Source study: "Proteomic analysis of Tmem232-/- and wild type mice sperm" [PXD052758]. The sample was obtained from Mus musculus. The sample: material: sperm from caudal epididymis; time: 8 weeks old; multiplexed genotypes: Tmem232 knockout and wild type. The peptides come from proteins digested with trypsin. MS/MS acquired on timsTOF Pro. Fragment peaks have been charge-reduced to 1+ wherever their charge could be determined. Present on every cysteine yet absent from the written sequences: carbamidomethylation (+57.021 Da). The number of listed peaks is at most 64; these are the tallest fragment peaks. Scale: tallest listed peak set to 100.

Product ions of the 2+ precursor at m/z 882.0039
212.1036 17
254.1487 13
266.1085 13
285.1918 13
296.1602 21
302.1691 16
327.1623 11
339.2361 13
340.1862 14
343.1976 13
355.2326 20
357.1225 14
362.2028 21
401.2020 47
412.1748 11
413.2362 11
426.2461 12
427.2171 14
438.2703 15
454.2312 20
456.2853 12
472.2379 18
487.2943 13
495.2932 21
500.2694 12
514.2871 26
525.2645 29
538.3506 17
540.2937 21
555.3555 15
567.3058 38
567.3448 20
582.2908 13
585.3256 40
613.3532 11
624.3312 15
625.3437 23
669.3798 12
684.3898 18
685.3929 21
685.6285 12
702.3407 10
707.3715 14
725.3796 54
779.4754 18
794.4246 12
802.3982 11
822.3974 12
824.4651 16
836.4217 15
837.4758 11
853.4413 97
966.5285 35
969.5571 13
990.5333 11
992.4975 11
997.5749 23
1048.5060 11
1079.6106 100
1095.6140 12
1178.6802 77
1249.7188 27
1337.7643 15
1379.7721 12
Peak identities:
362.20: y3 +NTK
525.26: y4 +Y
624.33: y5 +V
725.38: y6 +T
853.44: y7 +Q
966.53: y8 +L
1079.61: y9 +L
1178.68: y10 +V
1249.72: y11 +A
514.29: b5
585.33: b6 +A
684.39: b7 +V
707.37: y6-H2O
836.42: y7-NH3
254.15: b3-H2O
567.31: b6-H2O
779.48: b8-H2O
343.20: LQT internal
355.23: LLQ internal
401.20: ASLE internal
413.24: LEAV internal
456.29: LLQT internal
Ranking:
- LASLEAVLLQTVYNTK [98%]
PTMs: none
Chemical formula: C80H135N19O25
Backbone bonds with an ion: 9 of 15
Measured neutral mass: 1761.993 Da
Order not fixed by the main ion series: L1-E5, N14-K16